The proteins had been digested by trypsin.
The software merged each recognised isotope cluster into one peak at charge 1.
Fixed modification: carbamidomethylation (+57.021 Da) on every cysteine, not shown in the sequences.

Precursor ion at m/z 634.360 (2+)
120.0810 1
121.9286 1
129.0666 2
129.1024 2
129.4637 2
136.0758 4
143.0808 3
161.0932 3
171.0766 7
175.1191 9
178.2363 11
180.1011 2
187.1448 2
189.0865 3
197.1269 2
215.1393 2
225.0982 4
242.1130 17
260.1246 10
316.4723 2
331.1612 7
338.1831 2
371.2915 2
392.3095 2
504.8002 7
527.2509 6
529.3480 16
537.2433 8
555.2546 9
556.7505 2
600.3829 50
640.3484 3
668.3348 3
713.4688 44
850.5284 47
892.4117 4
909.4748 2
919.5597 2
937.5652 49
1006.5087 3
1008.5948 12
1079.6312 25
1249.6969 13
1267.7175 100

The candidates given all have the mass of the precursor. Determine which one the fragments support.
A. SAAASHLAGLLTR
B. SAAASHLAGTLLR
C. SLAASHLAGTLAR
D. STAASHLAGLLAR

Candidate D, STAASHLAGLLAR.

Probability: 0.99
Fragment annotation: precursor = 1267.7175; y6 = 600.3829; y9 = 937.5652; y8 = 850.5284; y7 = 713.4688; y11 = 1079.6312; b3-H2O = 242.1130; y5 = 529.3480; y10 = 1008.5948; b3 = 260.1246; y1 = 175.1191; b6 = 555.2546; b6-H2O = 537.2433; b2-H2O = 171.0766; y10++ = 504.8002; b4 = 331.1612; internal SH = 225.0982; b7 = 668.3348; a2 = 161.0932; b2 = 189.0865; internal AA = 143.0808; internal SHL = 338.1831; y9-H2O = 919.5597; b10 = 909.4748; internal AG = 129.0666